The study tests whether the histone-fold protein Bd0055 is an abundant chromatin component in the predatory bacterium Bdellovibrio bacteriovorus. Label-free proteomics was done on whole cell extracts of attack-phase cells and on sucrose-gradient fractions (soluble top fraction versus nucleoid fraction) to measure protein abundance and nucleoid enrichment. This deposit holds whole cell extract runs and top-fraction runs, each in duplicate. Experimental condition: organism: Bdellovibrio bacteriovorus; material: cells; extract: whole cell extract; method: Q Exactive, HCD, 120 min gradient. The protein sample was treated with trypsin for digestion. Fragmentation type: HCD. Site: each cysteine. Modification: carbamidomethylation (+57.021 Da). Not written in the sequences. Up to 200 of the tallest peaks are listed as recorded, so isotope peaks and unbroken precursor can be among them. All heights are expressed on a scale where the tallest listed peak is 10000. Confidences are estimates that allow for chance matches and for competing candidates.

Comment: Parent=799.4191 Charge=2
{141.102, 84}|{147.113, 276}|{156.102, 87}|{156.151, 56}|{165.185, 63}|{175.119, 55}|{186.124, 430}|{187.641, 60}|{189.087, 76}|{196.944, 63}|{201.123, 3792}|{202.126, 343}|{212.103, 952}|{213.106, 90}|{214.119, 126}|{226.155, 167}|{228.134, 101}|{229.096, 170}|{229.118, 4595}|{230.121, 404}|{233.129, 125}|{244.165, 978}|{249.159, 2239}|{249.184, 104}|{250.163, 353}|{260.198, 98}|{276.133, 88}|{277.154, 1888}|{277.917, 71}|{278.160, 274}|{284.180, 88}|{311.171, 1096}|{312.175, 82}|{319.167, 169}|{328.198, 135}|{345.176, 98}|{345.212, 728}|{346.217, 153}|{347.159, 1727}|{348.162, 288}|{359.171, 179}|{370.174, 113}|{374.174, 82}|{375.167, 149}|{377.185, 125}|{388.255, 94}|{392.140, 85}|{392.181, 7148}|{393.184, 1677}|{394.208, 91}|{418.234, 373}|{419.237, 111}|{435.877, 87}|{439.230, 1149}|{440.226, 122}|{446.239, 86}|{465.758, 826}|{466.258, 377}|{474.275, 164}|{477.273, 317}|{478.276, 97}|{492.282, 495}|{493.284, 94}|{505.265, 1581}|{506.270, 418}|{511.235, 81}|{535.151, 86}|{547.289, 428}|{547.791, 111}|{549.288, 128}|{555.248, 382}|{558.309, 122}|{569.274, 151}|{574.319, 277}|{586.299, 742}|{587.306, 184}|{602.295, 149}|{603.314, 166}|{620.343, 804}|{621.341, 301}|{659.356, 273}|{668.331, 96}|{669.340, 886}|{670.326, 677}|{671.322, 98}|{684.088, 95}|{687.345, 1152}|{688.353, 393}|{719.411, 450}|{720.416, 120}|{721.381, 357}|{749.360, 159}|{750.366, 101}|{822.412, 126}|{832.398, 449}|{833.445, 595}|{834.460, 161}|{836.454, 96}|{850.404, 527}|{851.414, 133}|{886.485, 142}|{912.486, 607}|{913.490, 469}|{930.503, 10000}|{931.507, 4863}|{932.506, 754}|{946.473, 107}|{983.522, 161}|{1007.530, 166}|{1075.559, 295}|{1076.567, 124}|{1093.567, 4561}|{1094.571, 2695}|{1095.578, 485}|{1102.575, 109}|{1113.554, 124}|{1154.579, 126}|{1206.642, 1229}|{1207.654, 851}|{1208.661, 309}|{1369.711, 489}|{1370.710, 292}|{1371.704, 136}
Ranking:
1. DIYLYPNVQFTPK, 0.99
Elemental formula: C77H112N16O21 | Theoretical neutral mass: 1596.8188 Da | Mass error: +3.0 ppm | Intensity explained: 85% | Bonds covered: 11 of 12 | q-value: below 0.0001 | Source protein: Uncharacterized protein (B9G79_04265, A0A1Z3N5Z1) | Position in protein: 307-319 | Residues whose order the peaks leave open: D1-I2
Annotation: y1 (147.11), NV-CO internal (186.12), a2 (201.12), a2 M+1 (202.13), PN internal (212.10), PN internal M+1 (213.11), NV internal (214.12), y2-H2O (226.16), VQ internal (228.13), b2 (229.12), b2 M+1 (230.12), y2 (244.17), IY-CO internal (249.16), IY-CO internal M+1 (250.16), QF internal (276.13), IY internal (277.15), IY internal M+1 (278.16), PNV internal (311.17), PNV internal M+1 (312.18), y3 (345.21), y3 M+1 (346.22), b3-H2O (374.17), YPN internal (375.17), b3 (392.18), b3 M+1 (393.18), PNVQ internal (439.23), y8 2+ (465.76), y8 2+ M+1 (466.26), y4-H2O (474.28), a4 (477.27), a4 M+1 (478.28), y4 (492.28), y4 M+1 (493.28), b4 (505.27), b4 M+1 (506.27), y9 2+ (547.29), y9 2+ M+1 (547.79), PNVQF internal (586.30), PNVQF internal M+1 (587.31), y5-NH3 (603.31), y5 (620.34), b5 (668.33), PNVQFT internal (687.35), PNVQFT internal M+1 (688.35), y6 (719.41), y6 M+1 (720.42), y7 (833.45), y8-H2O (912.49), y8-H2O M+1 (913.49), y8 (930.50), y8 M+1 (931.51), y8 M+2 (932.51), y9-H2O (1075.56), y9-H2O M+1 (1076.57), y9 (1093.57), y9 M+1 (1094.57), y9 M+2 (1095.58), y10 (1206.64), y10 M+1 (1207.65), y10 M+2 (1208.66), y11 (1369.71), y11 M+1 (1370.71), y11 M+2 (1371.70)